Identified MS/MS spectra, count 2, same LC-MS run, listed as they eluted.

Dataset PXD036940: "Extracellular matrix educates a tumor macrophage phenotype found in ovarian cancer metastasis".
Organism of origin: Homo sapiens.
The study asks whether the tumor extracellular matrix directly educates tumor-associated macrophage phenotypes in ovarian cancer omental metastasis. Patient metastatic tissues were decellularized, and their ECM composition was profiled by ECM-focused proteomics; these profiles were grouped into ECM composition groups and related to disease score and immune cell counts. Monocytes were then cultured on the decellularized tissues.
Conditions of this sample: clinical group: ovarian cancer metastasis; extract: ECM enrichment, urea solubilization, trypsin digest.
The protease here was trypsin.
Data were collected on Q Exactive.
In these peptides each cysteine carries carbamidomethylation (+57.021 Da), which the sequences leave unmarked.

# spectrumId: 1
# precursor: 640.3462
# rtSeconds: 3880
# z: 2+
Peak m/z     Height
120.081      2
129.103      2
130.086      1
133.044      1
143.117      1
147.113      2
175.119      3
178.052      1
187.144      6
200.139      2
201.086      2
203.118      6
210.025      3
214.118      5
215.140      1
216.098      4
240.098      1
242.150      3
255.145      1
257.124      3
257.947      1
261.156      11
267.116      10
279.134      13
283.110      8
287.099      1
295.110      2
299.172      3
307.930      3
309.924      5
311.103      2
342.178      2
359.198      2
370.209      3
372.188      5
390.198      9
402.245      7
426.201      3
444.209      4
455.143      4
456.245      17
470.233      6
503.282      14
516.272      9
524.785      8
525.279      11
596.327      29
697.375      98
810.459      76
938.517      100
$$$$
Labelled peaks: 175.12 is y1 | 187.14 is IT-CO internal | 214.12 is b2 | 215.14 is IT internal | 242.15 is LQ internal | 257.12 is QQ internal | 342.18 is b3 | 370.21 is LQQ internal | 402.25 is y4 | 470.23 is b4 | 524.79 is y10-H2O++ | 525.28 is y10-NH3++ | 596.33 is y6 | 697.38 is y7 | 810.46 is y8 | 938.52 is y9
Proposed peptides:
  [Carbamyl]-GLQQITGHGGLR, probable
Mods: carbamylation on the N-terminus
Calculated mass: 1278.6793 Da
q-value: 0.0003

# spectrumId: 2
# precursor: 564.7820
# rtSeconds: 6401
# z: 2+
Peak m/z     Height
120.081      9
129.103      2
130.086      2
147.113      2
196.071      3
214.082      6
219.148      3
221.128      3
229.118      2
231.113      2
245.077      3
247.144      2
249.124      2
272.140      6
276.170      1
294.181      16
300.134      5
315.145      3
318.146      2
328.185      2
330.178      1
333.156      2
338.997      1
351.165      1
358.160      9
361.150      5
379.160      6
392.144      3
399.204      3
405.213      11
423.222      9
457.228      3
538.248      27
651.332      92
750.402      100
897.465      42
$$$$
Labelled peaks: 120.08 is imm(F) | 129.10 is y1-H2O | 130.09 is y1-NH3 | 147.11 is y1 | 214.08 is b2-H2O | 219.15 is FV-CO internal | 221.13 is TF-CO internal | 229.12 is LD internal | 231.11 is TF-H2O internal | 245.08 is DE internal | 247.14 is FV internal | 249.12 is TF internal | 276.17 is y2-H2O | 294.18 is y2 | 328.19 is VLD internal | 351.17 is a3 | 358.16 is LDE internal | 361.15 is b3-H2O | 379.16 is b3 | 392.14 is DEF internal | 405.21 is y3-H2O | 423.22 is y3 | 457.23 is VLDE internal | 538.25 is y4 | 651.33 is y5 | 750.40 is y6 | 897.47 is y7
Proposed peptides:
  [Carbamyl]-STFVLDEFK, probable
Mods: carbamylation on the N-terminus
Calculated mass: 1127.5499 Da
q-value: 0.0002